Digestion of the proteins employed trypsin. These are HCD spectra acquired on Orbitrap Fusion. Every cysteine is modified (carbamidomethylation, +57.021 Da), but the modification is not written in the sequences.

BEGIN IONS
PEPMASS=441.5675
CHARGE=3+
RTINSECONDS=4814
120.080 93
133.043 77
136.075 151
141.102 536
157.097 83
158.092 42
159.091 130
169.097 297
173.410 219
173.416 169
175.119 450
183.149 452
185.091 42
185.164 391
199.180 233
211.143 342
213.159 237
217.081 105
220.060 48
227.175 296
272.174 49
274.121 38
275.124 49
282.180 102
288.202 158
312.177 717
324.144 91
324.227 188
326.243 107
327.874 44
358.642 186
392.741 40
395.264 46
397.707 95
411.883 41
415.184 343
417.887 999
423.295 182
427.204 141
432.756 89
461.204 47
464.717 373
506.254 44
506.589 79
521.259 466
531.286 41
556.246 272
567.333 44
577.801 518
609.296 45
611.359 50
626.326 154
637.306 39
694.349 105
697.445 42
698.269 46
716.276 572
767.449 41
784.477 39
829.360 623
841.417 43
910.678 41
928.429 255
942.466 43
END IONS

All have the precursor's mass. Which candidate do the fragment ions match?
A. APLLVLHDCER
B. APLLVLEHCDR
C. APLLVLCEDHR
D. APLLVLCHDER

C. b and y ions matched: 13 for A, 13 for B, 17 for C and 15 for D.

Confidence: very high, 99%
Fragment ions: 175.119 = y1 +R | 312.177 = y2 +H | 427.204 = y3 +D | 556.246 = y4 +E | 716.276 = y5 +C | 358.642 = y5²⁺ | 829.360 = y6 +L | 415.184 = y6²⁺ | 928.429 = y7 +V | 464.717 = y7²⁺ | 521.259 = y8²⁺ +L | 577.801 = y9²⁺ +L | 626.326 = y10²⁺ +P | 417.887 = y10³⁺ | 169.097 = b2 +AP | 282.180 = b3 +L | 395.264 = b4 +L | 767.449 = b7 +VLC | 158.092 = y1-NH3 | 698.269 = y5-H2O | 141.102 = a2 | 183.149 = PL-CO internal | 185.164 = LV-CO internal | 199.180 = LL-CO internal | 211.143 = PL internal | 213.159 = LV internal | 227.175 = LL internal | 274.121 = LC internal | 324.227 = PLL internal | 326.243 = LLV internal | 423.295 = PLLV internal | 133.043 = Imm-C(cam)